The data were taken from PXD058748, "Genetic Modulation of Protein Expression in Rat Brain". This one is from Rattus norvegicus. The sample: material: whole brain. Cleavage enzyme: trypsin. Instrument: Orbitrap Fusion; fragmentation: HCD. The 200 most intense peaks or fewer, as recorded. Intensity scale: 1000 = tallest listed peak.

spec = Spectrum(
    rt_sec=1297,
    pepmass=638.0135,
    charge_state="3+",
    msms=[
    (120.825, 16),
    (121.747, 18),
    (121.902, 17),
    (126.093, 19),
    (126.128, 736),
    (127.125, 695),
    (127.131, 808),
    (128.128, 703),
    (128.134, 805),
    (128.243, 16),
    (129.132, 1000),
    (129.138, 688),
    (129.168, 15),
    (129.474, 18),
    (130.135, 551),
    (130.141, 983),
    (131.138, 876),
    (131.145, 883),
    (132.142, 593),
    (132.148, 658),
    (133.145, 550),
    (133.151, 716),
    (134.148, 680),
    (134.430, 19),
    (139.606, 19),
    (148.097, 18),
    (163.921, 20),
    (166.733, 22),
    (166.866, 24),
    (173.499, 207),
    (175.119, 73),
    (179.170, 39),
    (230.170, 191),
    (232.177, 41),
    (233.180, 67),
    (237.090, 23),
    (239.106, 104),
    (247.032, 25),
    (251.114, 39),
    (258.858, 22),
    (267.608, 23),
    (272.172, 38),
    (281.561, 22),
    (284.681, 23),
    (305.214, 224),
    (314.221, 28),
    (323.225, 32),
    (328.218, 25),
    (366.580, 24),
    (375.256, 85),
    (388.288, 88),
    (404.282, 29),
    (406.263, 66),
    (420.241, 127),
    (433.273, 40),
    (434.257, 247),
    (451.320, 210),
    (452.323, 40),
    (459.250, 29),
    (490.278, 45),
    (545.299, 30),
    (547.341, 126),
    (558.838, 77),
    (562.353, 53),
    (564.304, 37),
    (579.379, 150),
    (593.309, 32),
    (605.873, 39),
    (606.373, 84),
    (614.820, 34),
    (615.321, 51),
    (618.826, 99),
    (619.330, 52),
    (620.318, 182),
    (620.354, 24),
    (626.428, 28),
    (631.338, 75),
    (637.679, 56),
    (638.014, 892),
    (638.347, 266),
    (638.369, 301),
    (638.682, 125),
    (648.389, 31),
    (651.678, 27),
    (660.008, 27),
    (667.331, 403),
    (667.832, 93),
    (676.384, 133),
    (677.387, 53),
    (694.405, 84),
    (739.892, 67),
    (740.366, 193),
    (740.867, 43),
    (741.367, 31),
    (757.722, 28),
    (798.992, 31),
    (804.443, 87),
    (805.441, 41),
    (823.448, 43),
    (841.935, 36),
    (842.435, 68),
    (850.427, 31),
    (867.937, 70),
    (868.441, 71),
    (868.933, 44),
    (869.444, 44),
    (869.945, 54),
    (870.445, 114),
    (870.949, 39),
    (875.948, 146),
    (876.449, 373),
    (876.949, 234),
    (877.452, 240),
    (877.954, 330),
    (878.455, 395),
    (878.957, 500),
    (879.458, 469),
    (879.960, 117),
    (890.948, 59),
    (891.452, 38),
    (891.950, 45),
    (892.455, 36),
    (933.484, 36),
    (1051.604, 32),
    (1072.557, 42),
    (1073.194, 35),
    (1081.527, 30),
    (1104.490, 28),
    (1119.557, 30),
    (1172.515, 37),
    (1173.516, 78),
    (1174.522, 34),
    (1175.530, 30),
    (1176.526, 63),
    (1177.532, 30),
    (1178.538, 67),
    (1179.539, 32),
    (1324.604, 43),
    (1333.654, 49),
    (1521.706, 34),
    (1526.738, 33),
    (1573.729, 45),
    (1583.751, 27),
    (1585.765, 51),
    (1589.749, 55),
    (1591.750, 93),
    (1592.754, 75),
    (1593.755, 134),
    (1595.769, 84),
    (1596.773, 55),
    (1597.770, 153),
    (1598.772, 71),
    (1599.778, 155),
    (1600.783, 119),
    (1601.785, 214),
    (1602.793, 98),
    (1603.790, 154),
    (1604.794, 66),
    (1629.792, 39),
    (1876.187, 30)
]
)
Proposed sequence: [TMTpro]-ELEQEREDQK[TMTpro] (0.99)
Formula: C68[13C]14H136N18[15N]4O29; Intensity explained: 64%; Backbone bonds with an ion: 9 of 9; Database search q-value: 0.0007; Species: Rattus norvegicus; Observed mass: 1911.019 Da; Order not fixed by the main ion series: none
Assignments:
* 126.13 = tag reporter
* 127.13 = tag reporter
* 127.13 = tag reporter
* 128.13 = tag reporter
* 128.13 = tag reporter
* 129.13 = tag reporter
* 129.14 = tag reporter
* 130.14 = tag reporter
* 130.14 = tag reporter
* 131.14 = tag reporter
* 131.15 = tag reporter
* 132.14 = tag reporter
* 132.15 = tag reporter
* 133.15 = tag reporter
* 133.15 = tag reporter
* 134.15 = tag reporter
* 305.21 = tag ion
* 406.26 = a(1)
* 434.26 = b(1)
* 451.32 = y(1)
* 452.32 = y(1)+i
* 490.28 = y(5)^2
* 545.30 = b(6)^2
* 547.34 = b(2)
* 562.35 = y(2)-NH3
* 579.38 = y(2)
* 618.83 = y(7)^2
* 619.33 = y(7)^2+i
* 638.01 = precursor^3
* 638.35 = precursor^3+i
* 638.68 = precursor^3+2i
* 648.39 = a(3)
* 667.33 = b(8)^2
* 667.83 = b(8)^2+i
* 676.38 = b(3)
* 677.39 = b(3)+i
* 694.41 = y(3)
* 739.89 = y(9)^2
* 804.44 = b(4)
* 805.44 = y(4)-H2O
* 823.45 = y(4)
* 933.48 = b(5)
* 1072.56 = b(6)-NH3
* 1333.65 = b(8)